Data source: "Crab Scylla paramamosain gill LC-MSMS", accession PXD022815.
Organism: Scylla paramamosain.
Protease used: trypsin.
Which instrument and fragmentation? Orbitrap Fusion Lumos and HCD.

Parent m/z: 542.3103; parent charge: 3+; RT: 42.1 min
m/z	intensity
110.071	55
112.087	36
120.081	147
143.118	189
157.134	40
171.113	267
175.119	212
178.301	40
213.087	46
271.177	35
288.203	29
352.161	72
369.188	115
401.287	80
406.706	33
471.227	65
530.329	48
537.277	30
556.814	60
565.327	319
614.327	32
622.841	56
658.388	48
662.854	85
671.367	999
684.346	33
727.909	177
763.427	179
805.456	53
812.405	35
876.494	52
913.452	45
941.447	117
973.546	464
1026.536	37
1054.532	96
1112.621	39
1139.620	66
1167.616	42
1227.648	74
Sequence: VAIPDRPAFQELIR
Reliability: 99%
Modifications: none; Mass error: -0.4 ppm; Share of listed intensity explained: 84%; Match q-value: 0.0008; Neutral mass: 1623.909 Da; Order taken from the database: none
Peak annotations: immonium R-17 (112.087), immonium F (120.081), a(2) (143.118), b(2) (171.113), y(1) (175.119), int. PD (213.087), y(2)-17 (271.177), y(2) (288.203), int. PDR (369.188), y(3) (401.287), y(4) (530.329), int. PDRPA (537.277), y(9)-17^2 (556.814), y(9)^2 (565.327), y(10)-17^2 (614.327), y(10)^2 (622.841), y(5) (658.388), y(11)-17^2 (662.854), y(11)^2 (671.367), int. PDRPAF (684.346), y(12)^2 (727.909), y(13)^2 (763.427), y(6) (805.456), y(7) (876.494), y(8) (973.546), y(9)-17 (1112.621), y(10)-17 (1227.648)